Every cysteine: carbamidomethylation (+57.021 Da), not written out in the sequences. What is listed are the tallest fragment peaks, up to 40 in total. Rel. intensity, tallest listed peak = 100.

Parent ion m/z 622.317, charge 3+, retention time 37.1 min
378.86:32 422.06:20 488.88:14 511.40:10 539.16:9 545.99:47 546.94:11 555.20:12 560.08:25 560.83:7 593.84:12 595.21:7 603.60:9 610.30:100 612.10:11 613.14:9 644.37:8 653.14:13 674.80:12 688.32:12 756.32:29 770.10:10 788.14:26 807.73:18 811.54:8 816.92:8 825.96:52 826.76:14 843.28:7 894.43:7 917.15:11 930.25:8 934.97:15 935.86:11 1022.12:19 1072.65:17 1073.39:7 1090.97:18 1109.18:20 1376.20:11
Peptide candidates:
  TIEESDLFSSPVAINSR [firm]
PTMs: none
Elemental formula: C80H129N21O30
Calculated monoisotopic mass: 1863.9214 Da
Bond coverage: 8 of 16
Species: Trichococcus patagoniensis
Order taken from the database: T1-I2, E3-D6, V12-A13, I14-R17
Ions assigned: 488.88 (y4+), 756.32 (y7+), 378.86 (y7++), 843.28 (y8+), 422.06 (y8++), 930.25 (y9+), 539.16 (y10++), 825.96 (y15++), 674.80 (b6+), 788.14 (b7+), 934.97 (b8+), 1022.12 (b9+), 511.40 (b9++), 1109.18 (b10+), 555.20 (b10++), 603.60 (b11++), 1376.20 (b13+), 770.10 (b7-H2O+), 917.15 (b8-H2O+), 545.99 (b10-H2O++), 560.08 (y5+ or b5+), 653.14 (y12++ or b12++), 935.86 (b8+ M+1)

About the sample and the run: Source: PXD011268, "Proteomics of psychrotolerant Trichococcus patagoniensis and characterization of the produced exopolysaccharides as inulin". This sample is of Trichococcus patagoniensis origin. Experimental condition: strain: DSM 18806T; material: cells; treatment: growth at 30 °C; extract: French press lysate, in-gel tryptic digest; fraction: gel slice b. The protease here was trypsin. These are CID spectra acquired on LTQ Orbitrap. Fragments were measured at unit resolution, so match them within 0.5 m/z.